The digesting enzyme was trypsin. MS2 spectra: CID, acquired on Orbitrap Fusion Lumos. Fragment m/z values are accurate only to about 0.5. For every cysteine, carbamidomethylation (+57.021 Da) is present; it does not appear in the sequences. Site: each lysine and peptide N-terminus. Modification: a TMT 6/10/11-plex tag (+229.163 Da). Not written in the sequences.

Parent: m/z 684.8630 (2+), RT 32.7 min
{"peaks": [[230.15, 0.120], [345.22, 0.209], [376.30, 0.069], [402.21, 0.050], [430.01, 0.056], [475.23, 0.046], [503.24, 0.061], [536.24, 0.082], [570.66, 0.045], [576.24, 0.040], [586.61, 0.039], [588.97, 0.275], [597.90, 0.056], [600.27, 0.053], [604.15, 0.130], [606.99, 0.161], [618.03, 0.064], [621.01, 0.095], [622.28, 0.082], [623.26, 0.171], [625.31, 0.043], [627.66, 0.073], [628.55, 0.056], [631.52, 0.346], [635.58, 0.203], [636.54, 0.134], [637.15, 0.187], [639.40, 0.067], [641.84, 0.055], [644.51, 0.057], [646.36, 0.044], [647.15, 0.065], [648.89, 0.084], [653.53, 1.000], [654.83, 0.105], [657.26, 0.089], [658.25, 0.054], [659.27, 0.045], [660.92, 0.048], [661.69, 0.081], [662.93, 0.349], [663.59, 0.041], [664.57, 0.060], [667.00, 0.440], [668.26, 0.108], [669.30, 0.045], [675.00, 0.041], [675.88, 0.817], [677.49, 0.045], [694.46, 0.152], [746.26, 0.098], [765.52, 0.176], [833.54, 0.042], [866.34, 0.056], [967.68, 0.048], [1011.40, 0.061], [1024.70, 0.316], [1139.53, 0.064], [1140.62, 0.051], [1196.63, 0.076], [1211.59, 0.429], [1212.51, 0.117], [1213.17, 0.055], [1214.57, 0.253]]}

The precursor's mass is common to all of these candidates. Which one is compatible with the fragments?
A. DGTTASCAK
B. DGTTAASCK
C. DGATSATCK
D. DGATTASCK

DGTTAASCK, choice B.

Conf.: 99%
Ions assigned:
m/z 675.88: parent-H2O^2
m/z 1024.70: y8
m/z 345.22: b1
m/z 765.52: y5
m/z 623.26: y3
m/z 694.46: y4
m/z 604.15: b4
m/z 746.26: b6
m/z 657.26: b5-H2O
m/z 536.24: y2
m/z 376.30: y1
m/z 503.24: b3
m/z 866.34: y6
m/z 402.21: b2
m/z 967.68: y7
m/z 677.49: y4-NH3
m/z 833.54: b7